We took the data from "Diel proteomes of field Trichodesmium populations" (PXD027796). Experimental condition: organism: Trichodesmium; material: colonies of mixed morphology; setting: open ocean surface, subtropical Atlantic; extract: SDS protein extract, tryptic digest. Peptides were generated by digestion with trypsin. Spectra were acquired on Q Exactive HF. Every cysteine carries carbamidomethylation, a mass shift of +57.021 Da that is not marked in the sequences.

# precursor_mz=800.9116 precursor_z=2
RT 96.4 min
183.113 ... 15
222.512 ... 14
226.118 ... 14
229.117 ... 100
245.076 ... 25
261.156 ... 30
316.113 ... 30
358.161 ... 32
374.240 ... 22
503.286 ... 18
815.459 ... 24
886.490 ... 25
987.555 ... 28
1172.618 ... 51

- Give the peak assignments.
  y2 +NK = 261.156; y3 +I = 374.240; y4 +E = 503.286; y7 +AQI = 815.459; y8 +A = 886.490; y9 +T = 987.555; y12 +GGA = 1172.618; b2 +LD = 229.117; b3 +E = 358.161; internal-DE = 245.076; internal-DEA = 316.113

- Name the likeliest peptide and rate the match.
  LDEAGGATAAQIEINK
Match probability: 99%
Other possibilities: nothing close

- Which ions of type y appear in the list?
  y2, y3, y4, y7, y8, y9 and y12.

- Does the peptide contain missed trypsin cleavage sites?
  No, none.